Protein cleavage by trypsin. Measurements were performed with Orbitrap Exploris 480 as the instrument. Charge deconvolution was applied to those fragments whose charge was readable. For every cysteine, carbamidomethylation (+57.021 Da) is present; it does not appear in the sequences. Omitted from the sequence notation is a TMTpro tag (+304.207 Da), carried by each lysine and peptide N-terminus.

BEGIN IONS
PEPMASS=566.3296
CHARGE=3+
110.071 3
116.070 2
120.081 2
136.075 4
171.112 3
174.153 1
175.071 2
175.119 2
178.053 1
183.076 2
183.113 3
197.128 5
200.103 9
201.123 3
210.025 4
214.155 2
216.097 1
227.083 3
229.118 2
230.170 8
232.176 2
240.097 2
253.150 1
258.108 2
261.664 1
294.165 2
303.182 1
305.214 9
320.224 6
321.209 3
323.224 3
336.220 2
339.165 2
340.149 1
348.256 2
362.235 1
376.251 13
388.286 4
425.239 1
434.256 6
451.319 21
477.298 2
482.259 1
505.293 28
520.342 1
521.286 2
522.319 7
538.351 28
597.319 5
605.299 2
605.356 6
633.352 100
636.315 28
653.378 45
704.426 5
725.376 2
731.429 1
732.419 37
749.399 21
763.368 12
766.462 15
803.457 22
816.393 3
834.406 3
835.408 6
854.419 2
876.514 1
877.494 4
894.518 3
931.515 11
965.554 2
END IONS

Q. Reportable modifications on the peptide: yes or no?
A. No modification to report.

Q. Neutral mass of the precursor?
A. 1695.967 Da, where the mass equals 3 times (m/z − 1.00728).

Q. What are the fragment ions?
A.
171.112	VA internal
200.103	AQ internal
201.123	ID-CO internal
229.118	ID internal
240.097	EQ-H2O internal
258.108	EQ internal
305.214	whole tag
348.256	a1
376.251	b1
451.319	y1
477.298	a2
505.293	b2
520.342	y2-H2O
538.351	y2
605.356	a3
633.352	b3
653.378	y3
704.426	a4
732.419	b4
766.462	y4
803.457	b5
876.514	y5-H2O
877.494	y5-NH3
894.518	y5
931.515	b6
965.554	y6

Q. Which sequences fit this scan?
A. AEQVAQIDSK (secure)

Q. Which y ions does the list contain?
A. y1, y2, y3, y4, y5 and y6.

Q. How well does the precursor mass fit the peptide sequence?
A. Compared with the calculated m/z (566.3290), the error amounts to +1.0 ppm.

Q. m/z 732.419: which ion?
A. The peak at m/z 732.419 is assigned to b4, which represents the first 4 residues (AEQV), charge 1+.